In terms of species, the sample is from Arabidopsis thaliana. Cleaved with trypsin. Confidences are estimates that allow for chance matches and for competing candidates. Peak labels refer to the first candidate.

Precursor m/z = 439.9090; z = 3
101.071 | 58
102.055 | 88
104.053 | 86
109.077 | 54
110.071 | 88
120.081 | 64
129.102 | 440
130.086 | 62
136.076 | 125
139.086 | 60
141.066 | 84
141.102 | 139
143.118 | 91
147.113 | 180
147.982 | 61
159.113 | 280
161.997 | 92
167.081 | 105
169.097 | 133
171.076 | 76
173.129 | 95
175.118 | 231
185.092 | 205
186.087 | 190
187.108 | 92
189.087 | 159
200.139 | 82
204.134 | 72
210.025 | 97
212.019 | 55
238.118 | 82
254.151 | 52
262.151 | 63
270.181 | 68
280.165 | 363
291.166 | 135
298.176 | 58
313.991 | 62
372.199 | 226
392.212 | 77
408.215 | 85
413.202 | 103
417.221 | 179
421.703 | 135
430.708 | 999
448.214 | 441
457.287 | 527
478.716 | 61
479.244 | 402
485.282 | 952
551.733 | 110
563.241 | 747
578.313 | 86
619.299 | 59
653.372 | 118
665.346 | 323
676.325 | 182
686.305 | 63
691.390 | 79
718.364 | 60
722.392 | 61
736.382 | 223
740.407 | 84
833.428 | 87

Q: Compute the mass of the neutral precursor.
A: Result 1316.705 Da; calc: (m/z − 1.00728) × 3.

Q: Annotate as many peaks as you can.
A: 147.113 y1 +K, 204.134 y2 +G, 291.166 y3 +S, 392.212 y4 +T, 479.244 y5 +S, 578.313 y6 +V, 665.346 y7 +S, 736.382 y8 +A, 833.428 y9 +P, 417.221 y9++, 372.199 b4, 485.282 b5 +L, 653.372 b7 +PA, 740.407 b8 +S, 129.102 y1-H2O, 130.086 y1-NH3, 187.108 y2-NH3, 408.215 y9-H2O++, 722.392 b8-H2O, 457.287 a5, 280.165 int. SLP-H2O, 298.176 int. SLP

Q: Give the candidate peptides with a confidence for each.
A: RAGSLPASVSTSGK (near certain, 99%)

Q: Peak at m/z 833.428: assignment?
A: That peak, m/z 833.428, is y9: the last 9 residues (PASVSTSGK), charge 1+.